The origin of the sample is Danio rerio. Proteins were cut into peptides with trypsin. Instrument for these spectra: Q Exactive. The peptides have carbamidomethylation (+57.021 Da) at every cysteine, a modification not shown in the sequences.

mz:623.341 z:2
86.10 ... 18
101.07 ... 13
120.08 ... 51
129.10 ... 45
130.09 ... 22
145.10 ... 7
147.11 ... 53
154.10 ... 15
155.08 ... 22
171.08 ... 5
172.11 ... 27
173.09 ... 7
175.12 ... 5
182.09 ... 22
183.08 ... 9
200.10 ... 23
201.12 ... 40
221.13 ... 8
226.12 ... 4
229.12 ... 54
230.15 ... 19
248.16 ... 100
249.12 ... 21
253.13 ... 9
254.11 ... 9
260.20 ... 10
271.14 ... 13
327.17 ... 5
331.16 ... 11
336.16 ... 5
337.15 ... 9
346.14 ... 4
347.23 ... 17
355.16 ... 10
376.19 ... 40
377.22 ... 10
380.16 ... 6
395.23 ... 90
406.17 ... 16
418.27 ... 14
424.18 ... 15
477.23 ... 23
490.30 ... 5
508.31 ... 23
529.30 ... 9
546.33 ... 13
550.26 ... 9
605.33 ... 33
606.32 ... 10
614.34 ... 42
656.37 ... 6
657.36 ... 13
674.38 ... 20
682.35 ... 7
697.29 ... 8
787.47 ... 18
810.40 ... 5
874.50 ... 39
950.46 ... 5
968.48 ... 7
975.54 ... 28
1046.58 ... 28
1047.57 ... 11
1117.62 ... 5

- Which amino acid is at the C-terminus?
  Lysine, K.

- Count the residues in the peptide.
  The peptide has 12 residues.

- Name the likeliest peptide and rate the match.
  {"QAATSLQQASLK": 0.99}

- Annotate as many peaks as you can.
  [(147.11, "y1"), (260.20, "y2"), (347.23, "y3"), (418.27, "y4"), (546.33, "y5"), (674.38, "y6"), (787.47, "y7"), (874.50, "y8"), (975.54, "y9"), (1046.58, "y10"), (1117.62, "y11"), (200.10, "b2"), (271.14, "b3"), (129.10, "y1-H2O"), (130.09, "y1-NH3"), (529.30, "y5-NH3"), (656.37, "y6-H2O"), (657.36, "y6-NH3"), (182.09, "b2-H2O"), (183.08, "b2-NH3"), (253.13, "b3-H2O"), (254.11, "b3-NH3"), (355.16, "b4-NH3"), (682.35, "b7-H2O"), (810.40, "b8-H2O"), (968.48, "b10-H2O"), (101.07, "a1"), (172.11, "a2"), (614.34, "p-H2O^2"), (145.10, "int(AT-CO)"), (155.08, "int(AT-H2O)"), (173.09, "int(AT)"), (201.12, "int(SL)"), (331.16, "int(AATS)"), (86.10, "Imm-L/I")]